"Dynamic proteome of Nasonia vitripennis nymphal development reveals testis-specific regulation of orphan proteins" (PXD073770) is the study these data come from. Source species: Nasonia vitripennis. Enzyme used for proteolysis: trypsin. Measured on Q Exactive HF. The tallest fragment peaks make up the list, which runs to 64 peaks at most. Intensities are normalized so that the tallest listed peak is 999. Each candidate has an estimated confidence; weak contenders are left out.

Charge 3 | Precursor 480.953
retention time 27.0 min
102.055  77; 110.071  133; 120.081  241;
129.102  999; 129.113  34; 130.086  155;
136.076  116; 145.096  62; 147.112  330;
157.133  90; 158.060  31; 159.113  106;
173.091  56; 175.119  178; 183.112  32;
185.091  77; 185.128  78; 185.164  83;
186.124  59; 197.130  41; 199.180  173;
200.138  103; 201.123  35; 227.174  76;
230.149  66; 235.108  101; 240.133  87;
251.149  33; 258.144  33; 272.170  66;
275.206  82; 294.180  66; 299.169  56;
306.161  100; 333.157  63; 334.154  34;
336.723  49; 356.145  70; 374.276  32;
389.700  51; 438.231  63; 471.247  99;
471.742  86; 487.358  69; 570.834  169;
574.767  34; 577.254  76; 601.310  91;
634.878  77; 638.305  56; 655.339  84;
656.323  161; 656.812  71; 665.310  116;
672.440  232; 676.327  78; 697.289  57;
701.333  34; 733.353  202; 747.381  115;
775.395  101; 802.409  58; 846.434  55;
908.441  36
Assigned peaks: 147.112 y1; 275.206 y2; 374.276 y3; 487.358 y4; 672.440 y6; 336.723 y6^2; 570.834 y10^2; 634.878 y11^2; 173.091 b2; 656.323 b6; 129.102 y1-H2O; 130.086 y1-NH3; 145.096 a2; 299.169 internal-IGQ; 356.145 internal-PEE; 102.055 immonium E
Call: ATKPEEIGQLVKK, 0.99
Elemental formula: C64H113N17O20 | Calculated monoisotopic mass: 1439.8348 Da | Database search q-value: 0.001 | Protein: Glutaredoxin-related protein 5, mitochondrial (100121623, A0A7M7LMA5) | Protein's organism: Nasonia vitripennis | Neutral mass: 1439.837 Da | Termini: one end was not made by the enzyme